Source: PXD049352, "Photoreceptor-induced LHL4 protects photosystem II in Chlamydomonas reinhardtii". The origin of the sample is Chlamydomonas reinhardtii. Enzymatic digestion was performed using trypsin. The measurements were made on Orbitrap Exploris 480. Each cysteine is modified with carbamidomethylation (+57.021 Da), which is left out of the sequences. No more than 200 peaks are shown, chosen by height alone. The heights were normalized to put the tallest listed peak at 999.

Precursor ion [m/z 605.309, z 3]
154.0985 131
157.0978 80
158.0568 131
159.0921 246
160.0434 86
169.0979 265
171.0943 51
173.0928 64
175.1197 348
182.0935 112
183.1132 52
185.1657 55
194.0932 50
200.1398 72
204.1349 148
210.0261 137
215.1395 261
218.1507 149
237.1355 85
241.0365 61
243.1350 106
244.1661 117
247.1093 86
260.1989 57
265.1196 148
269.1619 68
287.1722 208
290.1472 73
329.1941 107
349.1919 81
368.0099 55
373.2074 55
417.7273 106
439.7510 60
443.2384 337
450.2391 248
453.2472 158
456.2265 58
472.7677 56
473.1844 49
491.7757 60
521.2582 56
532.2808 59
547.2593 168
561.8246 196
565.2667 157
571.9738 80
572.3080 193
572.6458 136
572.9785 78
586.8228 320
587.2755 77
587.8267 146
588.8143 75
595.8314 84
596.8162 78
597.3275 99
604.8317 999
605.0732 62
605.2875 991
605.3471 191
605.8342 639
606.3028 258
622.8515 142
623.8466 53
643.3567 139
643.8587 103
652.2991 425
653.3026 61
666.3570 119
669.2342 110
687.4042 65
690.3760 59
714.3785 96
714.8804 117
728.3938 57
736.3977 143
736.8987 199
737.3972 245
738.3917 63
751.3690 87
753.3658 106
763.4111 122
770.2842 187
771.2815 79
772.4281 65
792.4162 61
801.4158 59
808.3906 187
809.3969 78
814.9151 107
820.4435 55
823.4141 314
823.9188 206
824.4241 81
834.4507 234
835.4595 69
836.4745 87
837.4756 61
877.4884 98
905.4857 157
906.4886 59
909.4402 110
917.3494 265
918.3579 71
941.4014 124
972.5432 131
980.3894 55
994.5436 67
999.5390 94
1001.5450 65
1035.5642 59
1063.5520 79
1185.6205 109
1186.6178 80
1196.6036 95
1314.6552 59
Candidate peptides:
#1 PAPRPVSEATGVSDTMAK (confident)
Calculated monoisotopic mass: 1812.9040 Da
Intensity explained: 24%
Protein's organism: Chlamydomonas reinhardtii
Neutral mass: 1812.905 Da
Residues whose order the peaks leave open: P1-A2, P3-E8, A17-K18
Labelled peaks: [(218.1507, "y2 +AK"), (349.1919, "y3 +M"), (450.2391, "y4 +T"), (565.2667, "y5 +D"), (652.2991, "y6 +S"), (751.3690, "y7 +V"), (808.3906, "y8 +G"), (909.4402, "y9 +T"), (823.4141, "y16^2+"), (169.0979, "b2 +PA"), (834.4507, "b8"), (417.7273, "b8^2+"), (905.4857, "b9 +A"), (453.2472, "b9^2+"), (1063.5520, "b11 +TG"), (532.2808, "b11^2+"), (200.1398, "y2-H2O"), (547.2593, "y5-H2O"), (877.4884, "a9"), (1035.5642, "a11"), (666.3570, "int PRPVSE"), (653.3026, "y6 M+1"), (809.3969, "y8 M+1"), (823.9188, "y16^2+ M+1"), (824.4241, "y16^2+ M+2"), (835.4595, "b8 M+1"), (906.4886, "b9 M+1")]